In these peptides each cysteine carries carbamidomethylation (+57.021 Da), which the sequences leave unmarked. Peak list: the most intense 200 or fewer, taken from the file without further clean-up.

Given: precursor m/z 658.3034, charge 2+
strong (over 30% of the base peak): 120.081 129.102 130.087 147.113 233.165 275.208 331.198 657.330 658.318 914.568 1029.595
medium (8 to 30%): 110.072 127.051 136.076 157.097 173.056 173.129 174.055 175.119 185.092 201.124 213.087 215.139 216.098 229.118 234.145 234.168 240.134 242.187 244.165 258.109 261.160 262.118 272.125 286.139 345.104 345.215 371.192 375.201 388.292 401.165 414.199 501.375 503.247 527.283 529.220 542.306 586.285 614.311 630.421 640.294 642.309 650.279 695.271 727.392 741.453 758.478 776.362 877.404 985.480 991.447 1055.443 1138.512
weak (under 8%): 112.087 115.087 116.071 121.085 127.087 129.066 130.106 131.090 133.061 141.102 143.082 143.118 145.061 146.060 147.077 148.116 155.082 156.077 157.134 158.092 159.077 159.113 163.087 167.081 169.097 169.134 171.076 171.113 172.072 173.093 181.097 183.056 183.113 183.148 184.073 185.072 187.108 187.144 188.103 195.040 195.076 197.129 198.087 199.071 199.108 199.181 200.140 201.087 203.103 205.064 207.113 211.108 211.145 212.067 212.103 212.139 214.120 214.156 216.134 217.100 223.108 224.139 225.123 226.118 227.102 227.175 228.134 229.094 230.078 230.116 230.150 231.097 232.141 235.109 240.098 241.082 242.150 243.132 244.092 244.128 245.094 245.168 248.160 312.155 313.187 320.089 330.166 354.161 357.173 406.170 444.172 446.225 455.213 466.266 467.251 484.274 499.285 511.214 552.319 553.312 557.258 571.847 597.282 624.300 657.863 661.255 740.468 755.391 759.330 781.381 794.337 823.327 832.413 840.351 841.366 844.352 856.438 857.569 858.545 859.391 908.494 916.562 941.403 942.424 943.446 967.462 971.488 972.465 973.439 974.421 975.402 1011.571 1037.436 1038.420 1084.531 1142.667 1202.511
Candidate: IFNTW[+3.9949]M[+15.9949]GDPSK [0.90]
PTMs: oxidation to kynurenine on W5 and oxidation on M6; Formula: C58H86N14O19S; Calculated mass: 1314.5914 Da; Error: +0.6 ppm; Matched intensity: 33%; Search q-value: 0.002; Precursor neutral mass: 1314.592 Da; Order taken from the database: none
Matched peaks:
120.081,F immonium
121.085,F immonium isotope
129.102,y1-H2O
130.087,y1-NH3
130.106,y1-H2O isotope
131.090,y1-NH3 isotope
147.113,y1
148.116,y1 isotope
216.134,y2-H2O
233.165,a2
234.145,y2
234.168,a2 isotope
261.160,b2
313.187,y3-H2O
320.089,internal M[+15.9949]GD
331.198,y3
375.201,b3
406.170,internal NTW[+3.9949]
446.225,y4
503.247,y5
586.285,y6-CH4SO
650.279,y6
776.362,y7-CH4SO
823.327,y7-NH3
840.351,y7
877.404,y8-CH4SO
941.403,y8
991.447,y9-CH4SO
1037.436,y9-H2O
1038.420,y9-NH3
1055.443,y9
1138.512,y10-CH4SO
1202.511,y10

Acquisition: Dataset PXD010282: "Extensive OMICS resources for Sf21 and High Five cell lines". Species in the dataset: Spodoptera frugiperda and Trichoplusia ni. Sample conditions: strain: Sf21; material: cells; extract: tryptic peptides, high pH reversed-phase prefractionated; method: MaxQuant Andromeda peak list, HCD FTMS. Protease: trypsin. Note that fragments of known charge are reported as if singly charged.